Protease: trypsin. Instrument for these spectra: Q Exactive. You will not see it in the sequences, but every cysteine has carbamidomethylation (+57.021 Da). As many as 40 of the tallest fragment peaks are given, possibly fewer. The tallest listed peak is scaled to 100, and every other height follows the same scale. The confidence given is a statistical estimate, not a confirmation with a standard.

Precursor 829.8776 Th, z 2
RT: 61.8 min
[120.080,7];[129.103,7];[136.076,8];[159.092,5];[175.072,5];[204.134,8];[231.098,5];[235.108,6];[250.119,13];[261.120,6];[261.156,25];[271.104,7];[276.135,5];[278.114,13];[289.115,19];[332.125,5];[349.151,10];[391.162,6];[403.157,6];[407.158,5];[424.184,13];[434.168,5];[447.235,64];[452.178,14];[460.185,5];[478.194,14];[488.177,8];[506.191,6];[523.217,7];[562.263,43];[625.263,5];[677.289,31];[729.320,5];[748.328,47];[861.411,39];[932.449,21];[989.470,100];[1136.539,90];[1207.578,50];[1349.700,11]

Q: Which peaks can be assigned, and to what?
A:
| m/z | ion |
|---|---|
| 204.134 | y2 +GK |
| 261.156 | y3 +G |
| 447.235 | y4 +W |
| 562.263 | y5 +D |
| 677.289 | y6 +D |
| 748.328 | y7 +A |
| 861.411 | y8 +L |
| 932.449 | y9 +A |
| 989.470 | y10 +G |
| 1136.539 | y11 +F |
| 1207.578 | y12 +A |
| 175.072 | b2 +SS |
| 289.115 | b3 +N |
| 452.178 | b4 +Y |
| 523.217 | b5 +A |
| 129.103 | y1-H2O |
| 271.104 | b3-H2O |
| 434.168 | b4-H2O |
| 506.191 | b5-NH3 |
| 261.120 | a3 |
| 424.184 | a4 |
| 235.108 | int(YA) |
| 250.119 | int(NY-CO) |
| 276.135 | int(AFG) |
| 278.114 | int(NY) |
| 349.151 | int(NYA) |
| 488.177 | int(ADDW) |
| 120.080 | F immonium |
| 136.076 | Y immonium |
| 159.092 | W immonium |

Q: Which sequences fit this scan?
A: SSNYAFGALADDWGGK - 99%

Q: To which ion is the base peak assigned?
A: The signal at m/z 989.470 corresponds to y10, namely the last 10 residues (GALADDWGGK), charge 1+.

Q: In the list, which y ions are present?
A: y2, y3, y4, y5, y6, y7, y8, y9, y10, y11 and y12.

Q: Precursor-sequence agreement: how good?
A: With a calculated m/z of 829.8759, the error comes to +2.0 ppm.

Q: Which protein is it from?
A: Flavodoxin (FUT82_06030, A0A0B7GVF8, Treponema phagedenis), residues 51 to 66.